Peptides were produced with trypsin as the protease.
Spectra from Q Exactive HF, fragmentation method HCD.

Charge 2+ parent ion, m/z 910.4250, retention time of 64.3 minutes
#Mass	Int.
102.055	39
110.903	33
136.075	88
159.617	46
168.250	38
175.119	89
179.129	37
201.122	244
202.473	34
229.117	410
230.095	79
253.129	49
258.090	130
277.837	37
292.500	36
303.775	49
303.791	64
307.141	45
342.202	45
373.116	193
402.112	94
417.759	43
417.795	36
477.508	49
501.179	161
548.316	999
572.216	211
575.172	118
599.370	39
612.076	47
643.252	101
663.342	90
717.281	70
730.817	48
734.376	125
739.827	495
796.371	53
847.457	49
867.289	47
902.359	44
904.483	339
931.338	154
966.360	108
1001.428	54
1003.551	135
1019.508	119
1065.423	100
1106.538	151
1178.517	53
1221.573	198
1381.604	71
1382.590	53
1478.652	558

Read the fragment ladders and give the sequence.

The precursor appears at m/z 910.4250 with charge 2+; its neutral mass is 1818.835 Da.

y series | from C-terminus | start H2O + H+ (19.018):
y1 175.119: +156.101 = R
y 548.316: +373.197 = residues left unassigned
y 663.342: +115.026 = D
y 734.376: +71.034 = A
y 847.457: +113.081 = L/I
y 904.483: +57.026 = G
y 1019.508: +115.025 = D
y 1106.538: +87.030 = S
y 1221.573: +115.035 = D
y 1381.604: +160.031 = C(+57.02)
y 1478.652: +97.048 = P
The last y ion falls 341.19 short of MH+, which corresponds to residues left unassigned

We read the b series from the N-terminus, starting from a proton (1.007):
b2 229.117: +228.110 = possibly D + L/I, or E + V, or M + P
b3 342.202: +113.085 = L/I

Combined: {228.110}LPC(cam)DSDGLAD{373.197}R. These steps give only the mass of each gap. Mass does not tell L from I, so L stands for either.

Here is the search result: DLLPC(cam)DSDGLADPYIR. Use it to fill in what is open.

Gap 228.110 -> DL (228.111)
Gap 373.197 -> PYI (373.200)
Total: 1818.846 Da calculated, 1818.835 Da from the precursor.

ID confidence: 99%
Marked peaks:
136.075: immonium Y
175.119: y1
201.122: a2
229.117: b2
230.095: int PC(cam)-CO
258.090: int PC(cam)
342.202: b3
373.116: int PC(cam)D
548.316: y4
575.172: int PC(cam)DSD
663.342: y5
730.817: y13-H2O++
734.376: y6
739.827: y13++
796.371: y14++
847.457: y7
904.483: y8
1019.508: y9
1106.538: y10
1221.573: y11
1381.604: y12
1478.652: y13